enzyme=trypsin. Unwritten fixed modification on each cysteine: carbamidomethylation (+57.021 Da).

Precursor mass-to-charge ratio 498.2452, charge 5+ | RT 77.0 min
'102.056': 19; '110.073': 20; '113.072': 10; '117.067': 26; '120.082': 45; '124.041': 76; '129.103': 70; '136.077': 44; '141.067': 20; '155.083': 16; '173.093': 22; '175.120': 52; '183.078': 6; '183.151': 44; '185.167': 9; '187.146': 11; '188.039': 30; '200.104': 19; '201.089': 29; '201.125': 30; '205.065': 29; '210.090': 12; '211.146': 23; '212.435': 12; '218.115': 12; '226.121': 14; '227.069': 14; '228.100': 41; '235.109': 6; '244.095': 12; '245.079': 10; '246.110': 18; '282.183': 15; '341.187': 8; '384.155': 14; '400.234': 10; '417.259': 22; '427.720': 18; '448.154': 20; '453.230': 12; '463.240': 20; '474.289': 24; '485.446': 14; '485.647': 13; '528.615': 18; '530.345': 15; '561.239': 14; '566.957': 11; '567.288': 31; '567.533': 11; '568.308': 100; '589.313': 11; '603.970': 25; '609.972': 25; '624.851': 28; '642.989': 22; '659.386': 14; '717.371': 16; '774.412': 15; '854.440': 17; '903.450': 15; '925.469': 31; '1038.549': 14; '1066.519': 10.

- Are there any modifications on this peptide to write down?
  Yes, list oxidation on M2.

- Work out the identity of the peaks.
  y1 +R 175.120, y3 +NK 417.259, y4 +I 530.345, y5 +E 659.386, y6 +D 774.412, y7 +E 903.450, y8 +Y 1066.519, y12+++ 528.615, y13+++ +D 566.957, y14+++ +E 609.972, y15+++ +V 642.989, b2 +GM[Oxidation] 205.065, b4 +QD 448.154, b5 +L 561.239, y3-NH3 400.234, b2-CH4SO 141.067, b4-CH4SO 384.155, p-CH4SO^5 485.446, immonium E 102.056, immonium F 120.082, immonium Y 136.077, p-CH4SO^5 M+1 485.647

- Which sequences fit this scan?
  GM[Oxidation]QDLVEDFKNKYEDEINKR (99%)

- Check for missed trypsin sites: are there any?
  The enzyme failed to cut after K10, K12 and K19, giving a count of 3.

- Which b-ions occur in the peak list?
  b2, b4 and b5.

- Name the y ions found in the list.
  y1, y3, y4, y5, y6, y7, y8, y12, y13, y14 and y15.